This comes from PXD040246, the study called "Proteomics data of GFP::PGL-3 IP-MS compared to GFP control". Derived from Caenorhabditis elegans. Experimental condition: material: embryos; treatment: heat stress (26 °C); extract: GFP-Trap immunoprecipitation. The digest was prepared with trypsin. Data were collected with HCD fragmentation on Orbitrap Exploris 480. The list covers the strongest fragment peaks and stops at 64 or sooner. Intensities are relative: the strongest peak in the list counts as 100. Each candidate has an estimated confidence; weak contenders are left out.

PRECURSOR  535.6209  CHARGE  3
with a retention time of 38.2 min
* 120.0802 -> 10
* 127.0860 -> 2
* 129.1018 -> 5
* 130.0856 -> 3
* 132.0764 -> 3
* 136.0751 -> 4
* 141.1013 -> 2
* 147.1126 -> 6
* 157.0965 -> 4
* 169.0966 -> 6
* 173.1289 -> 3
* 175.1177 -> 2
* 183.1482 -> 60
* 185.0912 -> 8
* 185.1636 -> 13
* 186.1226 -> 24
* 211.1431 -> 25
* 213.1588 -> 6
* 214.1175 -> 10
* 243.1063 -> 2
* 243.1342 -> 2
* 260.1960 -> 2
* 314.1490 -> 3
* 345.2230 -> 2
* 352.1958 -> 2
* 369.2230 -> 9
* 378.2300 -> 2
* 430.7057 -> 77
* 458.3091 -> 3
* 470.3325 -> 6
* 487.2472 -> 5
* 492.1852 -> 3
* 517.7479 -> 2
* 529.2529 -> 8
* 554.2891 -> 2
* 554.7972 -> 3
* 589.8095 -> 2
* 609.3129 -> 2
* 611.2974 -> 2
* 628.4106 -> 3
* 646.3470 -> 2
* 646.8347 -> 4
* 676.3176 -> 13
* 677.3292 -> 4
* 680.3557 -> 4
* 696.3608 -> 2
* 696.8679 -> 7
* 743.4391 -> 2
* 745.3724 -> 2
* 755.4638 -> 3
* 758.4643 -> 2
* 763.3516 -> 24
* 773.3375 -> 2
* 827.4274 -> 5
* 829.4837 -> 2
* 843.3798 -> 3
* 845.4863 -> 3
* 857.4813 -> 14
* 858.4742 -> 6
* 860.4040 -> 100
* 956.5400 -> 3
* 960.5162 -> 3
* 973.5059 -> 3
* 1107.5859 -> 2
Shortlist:
1) NVVNAFDSC(cam)KPLLK: fairly confident
Modified residues: carbamidomethylation on C9 | Molecular formula: C71H117N19O21S | Precursor mass error: +1.0 ppm | Intensity explained: 16% | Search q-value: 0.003 | From protein: Guanyl-specific ribonuclease pgl-1 (pgl-1, Q9TZQ3) | Taxon: Caenorhabditis elegans | Precursor neutral mass: 1603.841 Da | Stretches of unproven order: N1-V2, C9-K10, P11-L12
Labelled peaks: 147.11 = y1 +K; 260.20 = y2 +L; 470.33 = y4 +PL; 758.46 = y6 +C(cam)K; 845.49 = y7 +S; 960.52 = y8 +D; 1107.59 = y9 +F; 554.29 = y9++; 589.81 = y10++ +A; 646.83 = y11++ +N; 696.36 = y12++ +V; 214.12 = b2 +NV; 129.10 = y1-H2O; 130.09 = y1-NH3; 186.12 = a2; 120.08 = Imm-F